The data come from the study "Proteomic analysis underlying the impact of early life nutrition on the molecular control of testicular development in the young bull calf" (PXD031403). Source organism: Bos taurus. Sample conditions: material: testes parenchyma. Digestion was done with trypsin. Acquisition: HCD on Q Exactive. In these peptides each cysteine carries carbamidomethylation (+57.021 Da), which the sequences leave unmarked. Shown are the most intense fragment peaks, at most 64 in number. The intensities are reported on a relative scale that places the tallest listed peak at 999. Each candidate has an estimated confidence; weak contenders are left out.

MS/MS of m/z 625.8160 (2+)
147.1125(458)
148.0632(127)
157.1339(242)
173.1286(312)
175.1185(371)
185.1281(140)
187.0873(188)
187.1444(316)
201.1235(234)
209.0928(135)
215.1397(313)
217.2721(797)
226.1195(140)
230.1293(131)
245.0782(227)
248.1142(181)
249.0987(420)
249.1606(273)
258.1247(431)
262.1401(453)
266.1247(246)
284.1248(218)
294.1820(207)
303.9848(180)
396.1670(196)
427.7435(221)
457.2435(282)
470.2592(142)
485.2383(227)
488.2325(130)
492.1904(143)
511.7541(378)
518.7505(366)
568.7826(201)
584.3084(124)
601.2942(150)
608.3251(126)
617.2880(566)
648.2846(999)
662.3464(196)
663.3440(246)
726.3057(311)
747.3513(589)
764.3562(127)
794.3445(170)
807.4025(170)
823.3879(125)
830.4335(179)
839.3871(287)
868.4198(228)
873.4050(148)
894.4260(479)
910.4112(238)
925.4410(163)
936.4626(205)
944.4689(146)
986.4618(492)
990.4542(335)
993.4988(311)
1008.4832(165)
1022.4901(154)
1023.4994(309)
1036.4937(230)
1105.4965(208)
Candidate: TLPADYGDSLAK
Confidence in the match: 0.90
Close rivals: none
Mods: none; Calculated mass: 1249.6190 Da; Error: -1.3 ppm; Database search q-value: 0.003; Source protein: Upstream binding protein 1 (UBP1, E1BG95); Taxon: Bos taurus; Measured neutral mass: 1249.617 Da; Order not fixed by the main ion series: T1-L2, P3-A11
Assignments:
147.1125(458) <y1>
148.0632(127) <unassigned>
157.1339(242) <unassigned>
173.1286(312) <unassigned>
175.1185(371) <unassigned>
185.1281(140) <unassigned>
187.0873(188) <unassigned>
187.1444(316) <a2>
201.1235(234) <y2-NH3>
209.0928(135) <unassigned>
215.1397(313) <b2>
217.2721(797) <unassigned>
226.1195(140) <unassigned>
230.1293(131) <unassigned>
245.0782(227) <unassigned>
248.1142(181) <unassigned>
249.0987(420) <unassigned>
249.1606(273) <unassigned>
258.1247(431) <unassigned>
262.1401(453) <unassigned>
266.1247(246) <unassigned>
284.1248(218) <unassigned>
294.1820(207) <b3-H2O>
303.9848(180) <unassigned>
396.1670(196) <unassigned>
427.7435(221) <unassigned>
457.2435(282) <unassigned>
470.2592(142) <unassigned>
485.2383(227) <unassigned>
488.2325(130) <unassigned>
492.1904(143) <unassigned>
511.7541(378) <unassigned>
518.7505(366) <y10 2+>
568.7826(201) <unassigned>
584.3084(124) <unassigned>
601.2942(150) <unassigned>
608.3251(126) <unassigned>
617.2880(566) <unassigned>
648.2846(999) <unassigned>
662.3464(196) <unassigned>
663.3440(246) <unassigned>
726.3057(311) <unassigned>
747.3513(589) <unassigned>
764.3562(127) <unassigned>
794.3445(170) <unassigned>
807.4025(170) <unassigned>
823.3879(125) <unassigned>
830.4335(179) <unassigned>
839.3871(287) <unassigned>
868.4198(228) <unassigned>
873.4050(148) <unassigned>
894.4260(479) <unassigned>
910.4112(238) <unassigned>
925.4410(163) <unassigned>
936.4626(205) <unassigned>
944.4689(146) <unassigned>
986.4618(492) <unassigned>
990.4542(335) <unassigned>
993.4988(311) <unassigned>
1008.4832(165) <unassigned>
1022.4901(154) <unassigned>
1023.4994(309) <unassigned>
1036.4937(230) <y10>
1105.4965(208) <unassigned>
Likely co-fragmented peptide: EPLYVGVDDDK, 2+, precursor 625.30. Ions: 262.1401 y2 | 492.1904 y4 | 648.2846 y6 | 747.3513 y7 | 910.4112 y8 | 1023.4994 y9